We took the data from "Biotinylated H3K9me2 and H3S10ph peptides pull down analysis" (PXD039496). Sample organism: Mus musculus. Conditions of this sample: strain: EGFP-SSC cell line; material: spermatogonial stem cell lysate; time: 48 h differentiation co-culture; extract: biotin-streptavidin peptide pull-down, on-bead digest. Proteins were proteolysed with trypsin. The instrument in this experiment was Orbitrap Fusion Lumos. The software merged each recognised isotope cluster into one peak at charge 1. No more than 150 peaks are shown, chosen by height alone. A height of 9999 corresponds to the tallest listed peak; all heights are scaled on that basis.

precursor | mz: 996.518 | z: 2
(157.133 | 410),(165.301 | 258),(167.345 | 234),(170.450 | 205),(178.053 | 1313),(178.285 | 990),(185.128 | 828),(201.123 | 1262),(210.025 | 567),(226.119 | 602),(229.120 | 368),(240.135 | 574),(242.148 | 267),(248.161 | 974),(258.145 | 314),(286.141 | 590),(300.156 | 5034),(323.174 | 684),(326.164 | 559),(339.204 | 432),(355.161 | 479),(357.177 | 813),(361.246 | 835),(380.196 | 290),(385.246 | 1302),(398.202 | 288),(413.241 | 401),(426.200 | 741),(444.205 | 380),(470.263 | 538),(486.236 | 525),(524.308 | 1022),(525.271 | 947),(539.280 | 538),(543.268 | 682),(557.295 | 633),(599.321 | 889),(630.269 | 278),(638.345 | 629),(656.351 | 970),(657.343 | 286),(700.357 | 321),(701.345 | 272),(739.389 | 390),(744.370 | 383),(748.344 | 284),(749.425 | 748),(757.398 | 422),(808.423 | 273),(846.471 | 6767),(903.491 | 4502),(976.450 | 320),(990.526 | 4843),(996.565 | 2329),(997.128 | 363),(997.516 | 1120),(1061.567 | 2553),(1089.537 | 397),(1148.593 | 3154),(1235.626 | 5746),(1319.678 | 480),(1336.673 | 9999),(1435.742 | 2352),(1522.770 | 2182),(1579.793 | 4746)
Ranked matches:
1. IADIGSVTSSASGPPQYITK, 99%
Mods: none
Molecular formula: C87H142N22O31
Calculated monoisotopic mass: 1991.0211 Da
Cleavages seen: 16 of 19
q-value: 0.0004
Species: Mus musculus
Observed mass: 1991.021 Da
Termini: one end was not made by the enzyme
Identified fragments: y2 at 248.161 | y3 at 361.246 | y4 at 524.308 | y6 at 749.425 | y7 at 846.471 | y8 at 903.491 | y9 at 990.526 | y10 at 1061.567 | y11 at 1148.593 | y12 at 1235.626 | y13 at 1336.673 | y14 at 1435.742 | y15 at 1522.770 | y16 at 1579.793 | b2 at 185.128 | b3 at 300.156 | b4 at 413.241 | b5 at 470.263 | b6 at 557.295 | b7 at 656.351 | b12 at 1089.537 | b6-H2O at 539.280 | b7-H2O at 638.345 | b8-H2O at 739.389 | a2 at 157.133 | a4 at 385.246 | internal VT at 201.123 | internal PQ at 226.119 | internal DI at 229.120 | internal IGS-H2O at 240.135 | internal IGS at 258.145 | internal DIG at 286.141 | internal PPQ at 323.174 | internal ADIG at 357.177 | internal GPPQ at 380.196 | internal PPQY at 486.236 | internal PPQYI at 599.321